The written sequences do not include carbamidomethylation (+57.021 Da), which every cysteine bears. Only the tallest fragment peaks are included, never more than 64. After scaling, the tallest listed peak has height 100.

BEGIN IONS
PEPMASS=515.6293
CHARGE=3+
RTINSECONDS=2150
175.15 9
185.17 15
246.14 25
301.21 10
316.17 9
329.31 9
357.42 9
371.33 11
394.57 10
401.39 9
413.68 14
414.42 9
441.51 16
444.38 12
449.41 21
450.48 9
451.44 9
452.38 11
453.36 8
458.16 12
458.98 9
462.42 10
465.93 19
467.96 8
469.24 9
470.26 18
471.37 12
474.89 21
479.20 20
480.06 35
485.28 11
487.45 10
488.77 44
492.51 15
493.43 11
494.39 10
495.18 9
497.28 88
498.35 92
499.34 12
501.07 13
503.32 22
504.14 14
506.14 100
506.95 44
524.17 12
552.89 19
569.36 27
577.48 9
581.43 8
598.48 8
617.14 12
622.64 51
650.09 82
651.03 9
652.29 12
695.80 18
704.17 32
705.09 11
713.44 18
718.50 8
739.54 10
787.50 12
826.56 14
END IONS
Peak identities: 498.35 = y6, 569.36 = y7, 739.54 = y9, 449.41 = b5, 577.48 = b7, 488.77 = b12^2+, 552.89 = b14^2+, 581.43 = b15^2+, 617.14 = b16^2+, 480.06 = b12-H2O^2+, 450.48 = b5 isotope, 499.34 = y6 isotope
Putative IDs:
- K[Label:13C(6)15N(2)]GAAIGAGTAGLAGGAASK[Label:13C(6)15N(2)], 99%
Mods: a heavy SILAC label on K1 and a heavy SILAC label on K19; Chemical formula: C52[13C]12H113N17[15N]4O22; Precursor mass error: +0.5 ppm; Share of listed intensity explained: 24%; Protein match: Elastin-binding protein EbpS (ebpS, A6QH29); Protein positions: 264-282; Species: Staphylococcus aureus; Order not fixed by the main ion series: K1-I5, G6-A7, G8-A10, G11-L12, A17-K19

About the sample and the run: Sample origin: Staphylococcus aureus subsp. aureus str. Newman. Enzymatic digestion was performed using trypsin. How were the ions fragmented? By CID. Fragment m/z values are accurate only to about 0.5.